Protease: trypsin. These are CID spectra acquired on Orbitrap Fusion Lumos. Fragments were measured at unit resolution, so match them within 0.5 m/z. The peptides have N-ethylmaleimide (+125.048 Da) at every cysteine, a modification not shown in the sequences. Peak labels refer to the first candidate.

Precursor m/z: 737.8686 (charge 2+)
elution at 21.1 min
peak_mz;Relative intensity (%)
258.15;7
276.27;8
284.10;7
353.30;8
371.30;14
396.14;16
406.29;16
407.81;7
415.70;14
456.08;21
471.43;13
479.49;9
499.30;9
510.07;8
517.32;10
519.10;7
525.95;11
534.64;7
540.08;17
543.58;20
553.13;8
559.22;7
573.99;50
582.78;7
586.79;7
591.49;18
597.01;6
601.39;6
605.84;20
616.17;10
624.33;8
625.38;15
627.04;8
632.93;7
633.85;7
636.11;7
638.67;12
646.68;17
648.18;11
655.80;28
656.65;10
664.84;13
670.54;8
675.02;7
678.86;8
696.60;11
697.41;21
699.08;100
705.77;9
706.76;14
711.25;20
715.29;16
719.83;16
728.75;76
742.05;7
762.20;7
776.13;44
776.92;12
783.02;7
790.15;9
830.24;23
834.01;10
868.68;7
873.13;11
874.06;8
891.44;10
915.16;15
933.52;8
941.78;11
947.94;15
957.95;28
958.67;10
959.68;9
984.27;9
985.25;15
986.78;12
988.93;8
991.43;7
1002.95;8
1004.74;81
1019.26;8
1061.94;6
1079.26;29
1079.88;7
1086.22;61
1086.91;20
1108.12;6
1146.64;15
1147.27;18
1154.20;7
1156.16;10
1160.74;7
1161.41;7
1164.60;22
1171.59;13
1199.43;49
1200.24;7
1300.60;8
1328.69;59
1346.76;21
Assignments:
- b4, 456.08
- y8^2, 510.07
- y4, 517.32
- y5-H2O, 627.04
- b6, 699.08
- precursor-H2O^2, 728.75
- y6, 776.13
- b7, 830.24
- y7, 891.44
- y8, 1019.26
- b9, 1086.22
- b10, 1199.43
- b10 13C, 1200.24
- b11, 1328.69
Assignment: RGLEQDMQQIEK 99%
Modifications: none; Chemical formula: C60H103N19O22S; Theoretical neutral mass: 1473.7246 Da; Precursor error: -1.3 ppm; Intensity explained: 30%; Bonds covered: 8 of 11; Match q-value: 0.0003; Neutral mass: 1473.723 Da